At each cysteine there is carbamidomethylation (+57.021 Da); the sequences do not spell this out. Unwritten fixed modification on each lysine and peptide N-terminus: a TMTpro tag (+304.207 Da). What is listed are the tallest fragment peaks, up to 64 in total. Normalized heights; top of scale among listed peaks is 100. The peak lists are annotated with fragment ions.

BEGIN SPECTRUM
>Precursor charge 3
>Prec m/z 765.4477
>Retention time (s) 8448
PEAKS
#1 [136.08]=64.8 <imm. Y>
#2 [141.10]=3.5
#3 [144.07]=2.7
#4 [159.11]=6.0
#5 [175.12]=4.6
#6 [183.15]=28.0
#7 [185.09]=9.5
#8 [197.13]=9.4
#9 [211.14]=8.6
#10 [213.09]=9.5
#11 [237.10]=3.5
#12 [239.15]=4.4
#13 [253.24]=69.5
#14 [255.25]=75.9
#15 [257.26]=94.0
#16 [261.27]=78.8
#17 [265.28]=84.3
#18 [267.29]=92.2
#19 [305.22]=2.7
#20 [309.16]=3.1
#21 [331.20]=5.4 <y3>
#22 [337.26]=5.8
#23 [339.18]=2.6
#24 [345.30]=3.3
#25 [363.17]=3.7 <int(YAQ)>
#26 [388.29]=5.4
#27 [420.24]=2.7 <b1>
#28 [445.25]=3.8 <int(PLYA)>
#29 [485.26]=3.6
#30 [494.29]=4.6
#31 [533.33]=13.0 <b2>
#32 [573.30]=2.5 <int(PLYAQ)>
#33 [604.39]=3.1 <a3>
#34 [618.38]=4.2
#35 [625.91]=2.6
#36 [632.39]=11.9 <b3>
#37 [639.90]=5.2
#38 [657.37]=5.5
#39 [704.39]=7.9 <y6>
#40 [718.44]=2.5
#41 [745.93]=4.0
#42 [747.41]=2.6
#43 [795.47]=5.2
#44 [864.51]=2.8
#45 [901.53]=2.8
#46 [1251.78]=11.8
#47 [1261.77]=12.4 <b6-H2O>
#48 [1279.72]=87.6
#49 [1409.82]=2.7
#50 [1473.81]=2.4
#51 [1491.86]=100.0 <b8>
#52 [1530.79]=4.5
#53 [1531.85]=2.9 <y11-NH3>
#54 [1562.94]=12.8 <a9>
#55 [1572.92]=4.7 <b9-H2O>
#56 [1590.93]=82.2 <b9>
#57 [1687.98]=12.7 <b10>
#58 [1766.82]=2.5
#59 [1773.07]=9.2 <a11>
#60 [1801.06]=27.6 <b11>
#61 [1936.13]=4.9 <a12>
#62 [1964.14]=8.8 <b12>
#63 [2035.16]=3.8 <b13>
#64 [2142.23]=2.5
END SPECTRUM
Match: DIVNTKPDVPLYAQL [secure, 99%]
Modified residues: only the fixed ones
Formula: C93[13C]14H174N20[15N]4O30
Calculated mass: 2293.3179 Da
Precursor mass error: +1.5 ppm
Intensity explained: 34%
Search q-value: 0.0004
Precursor neutral mass: 2293.321 Da
Cleavage: one end was not made by the enzyme
Residues whose order the peaks leave open: N4-D8, Q14-L15

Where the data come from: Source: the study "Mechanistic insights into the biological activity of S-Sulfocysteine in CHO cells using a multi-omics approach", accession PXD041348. The sample was taken from Cricetulus griseus. Experimental condition: run type: fraction series; strain: CHO-K1 GS; material: cells; extract: tryptic peptides, high pH reversed-phase fraction; fraction: fraction 3. Enzyme: trypsin. MS used: timsTOF Pro.